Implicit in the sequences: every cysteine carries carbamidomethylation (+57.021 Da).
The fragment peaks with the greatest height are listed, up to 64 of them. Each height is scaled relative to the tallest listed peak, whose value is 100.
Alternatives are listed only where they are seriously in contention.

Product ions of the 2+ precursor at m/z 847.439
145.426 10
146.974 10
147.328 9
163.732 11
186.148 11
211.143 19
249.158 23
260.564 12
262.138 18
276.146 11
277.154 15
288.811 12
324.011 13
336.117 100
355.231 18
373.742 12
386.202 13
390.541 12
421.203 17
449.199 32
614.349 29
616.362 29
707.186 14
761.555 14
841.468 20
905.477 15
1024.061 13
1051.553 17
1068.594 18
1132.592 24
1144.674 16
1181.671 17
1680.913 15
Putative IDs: {"GDYLINLAAM(ox)P(ox)IKDK": 0.35}
Neutral mass: 1692.863 Da
Identified fragments: 336.12 b3+ | 449.20 b4+ | 616.36 y5+ | 1132.59 y10+ | 841.47 y8-CH4SO+ | 355.23 int P(ox)IK | 1068.59 y10-CH4SO+ | 262.14 y2+ | 421.20 a4+ | 905.48 y8+

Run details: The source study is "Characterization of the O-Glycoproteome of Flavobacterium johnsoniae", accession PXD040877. Origin (species): Flavobacterium johnsoniae UW101. Experimental condition: strain: UW101; material: soluble fraction; extract: SDS-PAGE gel bands, trypsin digest. Enzyme used for proteolysis: trypsin. Recorded on Orbitrap Fusion Lumos.